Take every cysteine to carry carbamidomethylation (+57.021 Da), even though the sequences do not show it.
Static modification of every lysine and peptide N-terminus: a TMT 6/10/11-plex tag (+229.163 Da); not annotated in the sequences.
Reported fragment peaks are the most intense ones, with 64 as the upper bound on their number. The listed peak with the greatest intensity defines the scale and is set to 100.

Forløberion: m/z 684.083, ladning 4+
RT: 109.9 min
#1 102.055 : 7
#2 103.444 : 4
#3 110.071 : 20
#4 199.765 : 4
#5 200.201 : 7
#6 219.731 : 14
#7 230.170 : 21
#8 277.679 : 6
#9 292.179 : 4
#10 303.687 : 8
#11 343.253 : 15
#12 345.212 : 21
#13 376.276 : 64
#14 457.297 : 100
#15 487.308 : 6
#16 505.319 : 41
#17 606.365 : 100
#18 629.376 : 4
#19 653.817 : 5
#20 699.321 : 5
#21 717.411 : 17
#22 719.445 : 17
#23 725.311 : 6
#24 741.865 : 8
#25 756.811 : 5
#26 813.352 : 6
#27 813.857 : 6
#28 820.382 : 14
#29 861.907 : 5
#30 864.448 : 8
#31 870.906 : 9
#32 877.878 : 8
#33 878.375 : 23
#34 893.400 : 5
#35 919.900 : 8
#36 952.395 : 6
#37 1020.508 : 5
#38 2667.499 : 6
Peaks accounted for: 606.365: y3 | 457.297: b2 | 376.276: y1 | 505.319: y2 | 230.170: cleaved tag | 110.071: imm(H) | 717.411: b4 | 719.445: y4 | 343.253: b1 | 864.448: b5 | 303.687: y3^2+ | 877.878: b12^2+ | 102.055: imm(E) | 487.308: y2-H2O | 813.857: b11^2+ isotope | 813.352: b11^2+ | 756.811: b10^2+ | 1020.508: b7-H3PO4
Plausible peptides:
  INPYM(ox)SS(ph)PCHIEM(ox)ILTEK (confidence 80%)
  INPYM(ox)S(ph)SPCHIEM(ox)ILTEK (confidence 15%)
Neutral mass: 2732.303 Da

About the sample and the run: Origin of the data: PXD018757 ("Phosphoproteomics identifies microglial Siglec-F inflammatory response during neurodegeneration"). Sample: Mus musculus. Recorded for this sample: method: TMT labelled, phosphopeptide enrichment, LC-MS/MS. Proteins were subjected to digestion with trypsin. How were the ions fragmented? By HCD.